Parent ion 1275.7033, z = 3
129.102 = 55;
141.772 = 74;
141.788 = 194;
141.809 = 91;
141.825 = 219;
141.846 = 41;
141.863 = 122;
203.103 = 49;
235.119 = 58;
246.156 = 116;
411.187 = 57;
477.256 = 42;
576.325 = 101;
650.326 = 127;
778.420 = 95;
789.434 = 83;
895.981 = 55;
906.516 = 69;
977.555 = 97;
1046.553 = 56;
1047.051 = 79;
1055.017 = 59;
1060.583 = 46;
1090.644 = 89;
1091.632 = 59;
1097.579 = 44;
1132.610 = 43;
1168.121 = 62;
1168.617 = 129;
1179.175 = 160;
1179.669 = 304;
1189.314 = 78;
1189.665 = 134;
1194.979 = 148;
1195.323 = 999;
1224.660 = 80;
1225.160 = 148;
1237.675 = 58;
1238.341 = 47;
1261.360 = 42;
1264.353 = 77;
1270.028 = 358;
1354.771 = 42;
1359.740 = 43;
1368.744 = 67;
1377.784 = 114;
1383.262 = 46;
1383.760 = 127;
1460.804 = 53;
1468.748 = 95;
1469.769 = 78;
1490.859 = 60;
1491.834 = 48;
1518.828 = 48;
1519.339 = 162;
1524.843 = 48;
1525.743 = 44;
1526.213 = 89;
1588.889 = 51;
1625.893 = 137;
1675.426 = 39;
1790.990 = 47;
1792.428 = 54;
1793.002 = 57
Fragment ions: 246.156 = y2; 650.326 = y6; 778.420 = y7; 906.516 = y8; 977.555 = y9; 1090.644 = y10; 1377.784 = y13; 1490.859 = y14; 1179.175 = y23^2; 1354.771 = y26^2; 1383.262 = y27^2; 1518.828 = y30^2; 477.256 = b4; 576.325 = b5; 789.434 = b7; 1060.583 = b10; 1468.748 = b14; 895.981 = b17^2; 1046.553 = b20^2; 1132.610 = b22^2; 1168.121 = b23^2; 1224.660 = b24^2; 1359.740 = b27-17^2; 1270.028 = p-17^3; 1047.051 = b20^2 iso1; 1168.617 = b23^2 iso1; 1179.669 = y23^2 iso1; 1225.160 = b24^2 iso1; 1383.760 = y27^2 iso1; 1519.339 = y30^2 iso1
Likeliest peptide: NKPHVNVGTIGHVDHGKTSLTAAITSVLAKKGFAEAR (strong)
Modified residues: none | Calculated monoisotopic mass: 3824.0809 Da | Precursor error: +1.9 ppm | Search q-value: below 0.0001 | Protein's organism: Akkermansia muciniphila | Neutral mass: 3824.088 Da | Residues the ladder does not order: N1-H4, N6-V7, G8-I10, H12-D14, H15-K17, T18-L20, T21-A22, T25-V27, G32-E35, A36-R37

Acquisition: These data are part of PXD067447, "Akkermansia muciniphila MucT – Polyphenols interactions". The biological material was derived from Akkermansia muciniphila ATCC BAA-835. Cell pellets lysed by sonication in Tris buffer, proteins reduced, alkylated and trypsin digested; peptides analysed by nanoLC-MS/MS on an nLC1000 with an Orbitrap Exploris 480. The sample: strain: MucT (ATCC BAA-835); material: cells; medium: basal medium; treatment: vehicle control; time: 12 h. Peptides were generated by digestion with trypsin. Fragmentation by HCD; spectra measured on Orbitrap Exploris 480.